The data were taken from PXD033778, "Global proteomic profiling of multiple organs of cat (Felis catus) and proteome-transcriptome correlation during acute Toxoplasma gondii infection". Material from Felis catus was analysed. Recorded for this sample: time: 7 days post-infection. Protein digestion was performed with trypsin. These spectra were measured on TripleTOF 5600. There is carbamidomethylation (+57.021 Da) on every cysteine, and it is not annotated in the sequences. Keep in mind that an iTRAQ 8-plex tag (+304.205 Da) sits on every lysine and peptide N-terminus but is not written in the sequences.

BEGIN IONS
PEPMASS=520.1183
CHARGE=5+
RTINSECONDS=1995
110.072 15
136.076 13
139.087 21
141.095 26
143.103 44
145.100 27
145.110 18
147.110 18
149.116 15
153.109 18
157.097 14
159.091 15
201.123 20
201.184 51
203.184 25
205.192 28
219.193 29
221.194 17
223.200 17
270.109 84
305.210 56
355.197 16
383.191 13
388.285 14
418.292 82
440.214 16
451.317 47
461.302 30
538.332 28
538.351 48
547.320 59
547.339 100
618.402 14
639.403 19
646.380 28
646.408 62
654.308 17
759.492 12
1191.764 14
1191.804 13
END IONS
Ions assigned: 547.34 is b(2), 270.11 is internal PGD, 418.29 is b(1), 646.41 is b(3), 538.35 is y(2), 451.32 is y(1), 639.40 is y(3), 440.21 is internal PGDLG, 1191.80 is b(5), 383.19 is internal PGDL, 759.49 is b(4)
Top candidate: IEVIKPGDLGVDLTSK (confident)
Modified residues: only the fixed ones
Elemental formula: C96[13C]21H202N27[15N]3O34
Theoretical neutral mass: 2595.5615 Da
Mass error: -2.5 ppm
Intensity explained: 41%
Backbone bonds with an ion: 8 of 15
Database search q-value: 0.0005
Observed mass: 2595.555 Da
Residues whose order the peaks leave open: P6-L13